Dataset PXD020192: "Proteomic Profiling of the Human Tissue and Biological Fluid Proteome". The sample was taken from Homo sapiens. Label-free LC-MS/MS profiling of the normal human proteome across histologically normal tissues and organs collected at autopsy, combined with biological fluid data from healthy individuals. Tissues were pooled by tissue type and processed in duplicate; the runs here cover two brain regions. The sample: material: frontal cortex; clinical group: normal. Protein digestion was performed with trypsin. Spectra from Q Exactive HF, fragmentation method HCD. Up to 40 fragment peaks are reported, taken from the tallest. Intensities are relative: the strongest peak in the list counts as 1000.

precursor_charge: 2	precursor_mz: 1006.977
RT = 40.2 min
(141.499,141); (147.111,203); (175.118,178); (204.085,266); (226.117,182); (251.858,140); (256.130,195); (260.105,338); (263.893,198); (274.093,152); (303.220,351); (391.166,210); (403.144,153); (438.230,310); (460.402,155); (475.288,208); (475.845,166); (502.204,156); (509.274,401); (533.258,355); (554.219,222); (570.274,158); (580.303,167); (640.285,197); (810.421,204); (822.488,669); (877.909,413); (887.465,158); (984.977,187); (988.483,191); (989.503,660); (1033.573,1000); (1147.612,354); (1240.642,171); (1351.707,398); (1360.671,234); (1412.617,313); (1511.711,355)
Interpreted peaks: 147.111 (y1 +K), 475.288 (y4 +TQV), 822.488 (y7 +PHL), 1033.573 (y9 +PN), 1147.612 (y10 +N), 1351.707 (y12 +GF), 1511.711 (y13 +C[Carbamidomethyl]), 260.105 (b2 +VC[Carbamidomethyl]), 502.204 (b4 +NQ)
Peptide call: VC[Carbamidomethyl]NQC[Carbamidomethyl]GFNPNPHLTQVK (99%)
Taxon: Homo sapiens
Order not shown by the fragments: V1-C2, N3-Q4, G6-F7, P9-N10, P11-L13, T14-V16